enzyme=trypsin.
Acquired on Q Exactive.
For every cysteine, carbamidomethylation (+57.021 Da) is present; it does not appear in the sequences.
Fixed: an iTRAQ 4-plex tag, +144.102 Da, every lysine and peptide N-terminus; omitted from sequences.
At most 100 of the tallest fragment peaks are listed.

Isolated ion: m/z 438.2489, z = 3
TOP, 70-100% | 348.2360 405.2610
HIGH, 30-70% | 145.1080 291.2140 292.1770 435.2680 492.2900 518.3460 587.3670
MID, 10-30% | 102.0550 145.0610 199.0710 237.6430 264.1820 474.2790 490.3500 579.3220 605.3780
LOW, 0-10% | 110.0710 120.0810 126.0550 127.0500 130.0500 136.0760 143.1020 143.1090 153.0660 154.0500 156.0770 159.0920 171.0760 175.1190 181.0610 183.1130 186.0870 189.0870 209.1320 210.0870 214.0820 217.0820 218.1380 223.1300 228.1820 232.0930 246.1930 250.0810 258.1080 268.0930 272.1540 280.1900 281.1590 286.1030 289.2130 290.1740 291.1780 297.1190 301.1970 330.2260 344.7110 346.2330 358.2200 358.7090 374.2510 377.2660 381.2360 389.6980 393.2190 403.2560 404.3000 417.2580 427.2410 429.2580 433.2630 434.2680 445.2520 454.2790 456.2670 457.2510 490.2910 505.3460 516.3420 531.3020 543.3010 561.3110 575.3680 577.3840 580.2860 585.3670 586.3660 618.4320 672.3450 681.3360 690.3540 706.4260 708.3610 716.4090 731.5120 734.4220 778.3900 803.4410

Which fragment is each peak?
291.2140: y1 +K; 348.2360: y2 +G; 435.2680: y3 +S; 218.1380: y3^2; 492.2900: y4 +G; 579.3220: y5 +S; 708.3610: y6 +E; 292.1770: b1 +F; 405.2610: b2 +L; 518.3460: b3 +L; 605.3780: b4 +S; 734.4220: b5 +E; 330.2260: y2-H2O; 417.2580: y3-H2O; 209.1320: y3-H2O^2; 474.2790: y4-H2O; 237.6430: y4-H2O^2; 561.3110: y5-H2O; 281.1590: y5-H2O^2; 690.3540: y6-H2O; 587.3670: b4-H2O; 716.4090: b5-H2O; 803.4410: b6-H2O; 264.1820: a1; 377.2660: a2; 490.3500: a3; 577.3840: a4; 706.4260: a5; 127.0500: internal SG-H2O; 145.0610: internal SG; 189.0870: internal SE-CO; 199.0710: internal SE-H2O; 214.0820: internal SGS-H2O; 217.0820: internal SE; 232.0930: internal SGS; 102.0550: immonium E; 120.0810: immonium F; 145.1080: intact tag

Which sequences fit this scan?
FLLSESGSGK, probability 99%

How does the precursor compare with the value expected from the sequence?
Since the calculated m/z is 438.2499, the error works out to -2.2 ppm.

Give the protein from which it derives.
Hexokinase-1 (Hk1, P17710), residues 498 to 507.

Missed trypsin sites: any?
None present.

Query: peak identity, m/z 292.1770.
Ion b1 is the peak at m/z 292.1770: the first residue (F), charge 1+.